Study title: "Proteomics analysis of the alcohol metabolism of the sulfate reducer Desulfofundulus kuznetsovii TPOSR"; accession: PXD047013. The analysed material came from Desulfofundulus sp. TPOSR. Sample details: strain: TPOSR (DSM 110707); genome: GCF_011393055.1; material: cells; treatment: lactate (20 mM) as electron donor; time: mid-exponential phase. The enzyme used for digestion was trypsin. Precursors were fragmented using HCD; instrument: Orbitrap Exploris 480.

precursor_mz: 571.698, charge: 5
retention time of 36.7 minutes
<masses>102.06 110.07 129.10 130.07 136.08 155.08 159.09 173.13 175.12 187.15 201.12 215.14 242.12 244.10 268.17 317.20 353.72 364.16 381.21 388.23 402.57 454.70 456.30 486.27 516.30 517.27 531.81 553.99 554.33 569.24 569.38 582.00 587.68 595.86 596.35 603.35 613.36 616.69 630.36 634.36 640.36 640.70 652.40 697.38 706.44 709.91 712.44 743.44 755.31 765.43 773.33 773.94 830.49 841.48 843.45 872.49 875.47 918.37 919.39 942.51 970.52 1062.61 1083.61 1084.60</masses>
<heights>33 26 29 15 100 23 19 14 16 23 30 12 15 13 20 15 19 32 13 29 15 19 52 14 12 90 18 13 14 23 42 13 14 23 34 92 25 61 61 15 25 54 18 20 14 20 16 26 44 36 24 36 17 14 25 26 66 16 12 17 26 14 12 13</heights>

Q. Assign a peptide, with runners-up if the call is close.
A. EGERDWYASTIQDIKGGELHIALPR, firm, 99%

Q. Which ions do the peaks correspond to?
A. 175.12 y1, 456.30 y4, 569.38 y5, 706.44 y6, 353.72 y6^2, 1062.61 y10, 531.81 y10^2, 595.86 y11^2, 652.40 y12^2, 709.91 y13^2, 773.94 y14^2, 516.30 y14^3, 830.49 y15^2, 553.99 y15^3, 587.68 y16^3, 616.69 y17^3, 640.36 y18^3, 773.33 b6, 765.43 y14-17^2, 872.49 y16-17^2, 569.24 b5-18, 755.31 b6-18, 918.37 b7-18, 102.06 a1, 244.10 int(QD), 110.07 H immonium, 136.08 Y immonium, 159.09 W immonium, 554.33 y15^3+i, 640.70 y18^3+i
Probable co-eluting peptide: TLKAAQVEELLEAAAR [z=3] - 215.14 b2, 317.20 y3, 388.23 y4, 517.27 y5, 630.36 y6, 712.44 b7, 743.44 y7, 970.52 b9, 1083.61 b10